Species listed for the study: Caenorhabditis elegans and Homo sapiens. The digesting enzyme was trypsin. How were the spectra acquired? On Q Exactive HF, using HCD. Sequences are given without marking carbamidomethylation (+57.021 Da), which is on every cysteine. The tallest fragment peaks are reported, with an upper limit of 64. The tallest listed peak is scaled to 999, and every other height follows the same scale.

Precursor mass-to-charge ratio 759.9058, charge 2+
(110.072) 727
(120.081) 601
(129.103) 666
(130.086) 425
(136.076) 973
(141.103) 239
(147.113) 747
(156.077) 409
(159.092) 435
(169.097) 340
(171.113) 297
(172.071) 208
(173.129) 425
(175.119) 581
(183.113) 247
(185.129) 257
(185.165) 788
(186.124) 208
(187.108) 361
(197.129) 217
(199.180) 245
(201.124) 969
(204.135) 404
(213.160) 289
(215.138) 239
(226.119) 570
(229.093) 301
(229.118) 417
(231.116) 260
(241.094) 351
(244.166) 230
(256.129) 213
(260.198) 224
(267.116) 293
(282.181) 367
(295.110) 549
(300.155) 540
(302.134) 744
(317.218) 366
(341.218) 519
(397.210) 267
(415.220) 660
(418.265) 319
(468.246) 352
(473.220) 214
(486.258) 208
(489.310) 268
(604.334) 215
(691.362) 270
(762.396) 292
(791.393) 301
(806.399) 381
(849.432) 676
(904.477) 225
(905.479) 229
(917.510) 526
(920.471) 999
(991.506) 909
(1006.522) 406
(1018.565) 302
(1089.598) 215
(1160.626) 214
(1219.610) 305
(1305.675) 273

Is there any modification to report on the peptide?
None.

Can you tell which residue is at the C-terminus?
K = lysine.

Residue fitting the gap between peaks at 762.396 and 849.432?
Measured gap 87.036 versus residue mass 87.032: a match to serine (S).

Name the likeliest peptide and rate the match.
ISVDLAASASDATLGK (confidence 99%)

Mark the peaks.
{"129.103": "y1-H2O", "130.086": "y1-NH3", "147.113": "y1", "173.129": "a2", "183.113": "b2-H2O", "186.124": "y2-H2O", "187.108": "y2-NH3", "201.124": "b2", "204.135": "y2", "282.181": "b3-H2O", "300.155": "int(DLA)", "302.134": "int(SVD)", "317.218": "y3", "397.210": "b4-H2O", "415.220": "b4", "418.265": "y4", "489.310": "y5", "604.334": "y6", "691.362": "y7", "762.396": "y8", "849.432": "y9", "920.471": "y10", "991.506": "y11", "1219.610": "y13"}

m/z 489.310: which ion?
The peak at m/z 489.310 comes from y5, that is, the last 5 residues (ATLGK), charge 1+.

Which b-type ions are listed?
b2 and b4.

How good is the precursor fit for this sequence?
The m/z should be 759.9041 in theory, so the error is +2.2 ppm.